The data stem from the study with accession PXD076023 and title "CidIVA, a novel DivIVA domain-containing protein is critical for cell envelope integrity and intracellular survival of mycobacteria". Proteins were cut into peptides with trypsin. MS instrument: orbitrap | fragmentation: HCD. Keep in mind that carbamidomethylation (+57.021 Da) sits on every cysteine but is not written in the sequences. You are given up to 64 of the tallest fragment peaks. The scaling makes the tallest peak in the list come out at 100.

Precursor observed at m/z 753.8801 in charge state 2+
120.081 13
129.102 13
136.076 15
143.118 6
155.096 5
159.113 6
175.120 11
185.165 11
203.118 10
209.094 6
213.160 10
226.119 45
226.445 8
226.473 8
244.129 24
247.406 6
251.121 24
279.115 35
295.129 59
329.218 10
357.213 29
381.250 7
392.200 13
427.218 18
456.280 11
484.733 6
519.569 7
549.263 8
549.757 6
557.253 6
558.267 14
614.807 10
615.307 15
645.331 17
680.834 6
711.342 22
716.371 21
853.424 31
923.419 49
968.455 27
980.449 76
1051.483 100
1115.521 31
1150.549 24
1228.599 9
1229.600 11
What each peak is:
ion	m/z
y(1)	175.12
y(7)	711.34
y(9)	923.42
y(10)	980.45
y(11)	1051.48
y(12)	1150.55
b(3)	244.13
b(4)	357.21
b(5)	456.28
y(15)-H2O²⁺	716.37
b(3)-H2O	226.12
a(4)	329.22
VL-CO internal	185.17
VL internal	213.16
Imm-F	120.08
Sequences that fit:
  GSVLVAGPDFGTGSSR (0.90)
Mods: none; Elemental formula: C64H103N19O23; Precursor error: -1.2 ppm; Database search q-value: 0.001; Stretches of unproven order: G1-V3, P8-D9, F10-S15
Probably mixed in: FMIFDHAGNEVAR (2+), giving b(2) 279.12, b(3) 392.20, y(6) 645.33, y(8) 853.42, y(9) 968.46, y(10) 1115.52